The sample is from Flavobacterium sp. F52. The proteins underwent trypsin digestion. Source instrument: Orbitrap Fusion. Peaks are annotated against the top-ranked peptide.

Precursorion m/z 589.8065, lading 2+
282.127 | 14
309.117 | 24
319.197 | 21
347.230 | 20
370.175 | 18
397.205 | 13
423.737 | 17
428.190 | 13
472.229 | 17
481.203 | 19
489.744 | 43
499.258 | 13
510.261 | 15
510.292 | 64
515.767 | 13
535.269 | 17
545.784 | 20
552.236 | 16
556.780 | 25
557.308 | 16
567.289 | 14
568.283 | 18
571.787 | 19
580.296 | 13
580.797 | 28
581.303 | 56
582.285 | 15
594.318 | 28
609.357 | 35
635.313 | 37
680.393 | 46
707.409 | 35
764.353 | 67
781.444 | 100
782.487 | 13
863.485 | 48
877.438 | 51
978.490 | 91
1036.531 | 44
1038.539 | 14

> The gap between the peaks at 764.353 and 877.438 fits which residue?
Between the peaks lies a gap of 113.085, matching leucine or isoleucine (L/I), for which the residue mass is 113.084.

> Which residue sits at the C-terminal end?
K, that is, lysine.

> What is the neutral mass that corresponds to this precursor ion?
1177.598 Da, obtained as 2 × (m/z − 1.00728).

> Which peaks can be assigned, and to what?
397.205 is y3; 489.744 is y8^2; 580.797 is precursor-H2O^2; 635.313 is y5; 764.353 is y6; 877.438 is y7; 978.490 is y8

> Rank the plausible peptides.
#1 SLTLETHYSK - firm, 99%

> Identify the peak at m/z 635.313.
Assignment for m/z 635.313: y5, i.e. the last 5 residues (THYSK), charge 1+.

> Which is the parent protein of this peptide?
Superoxide dismutase (sodA_1, A0AAC9CY96, Flavobacterium anhuiense), residues 73 to 82.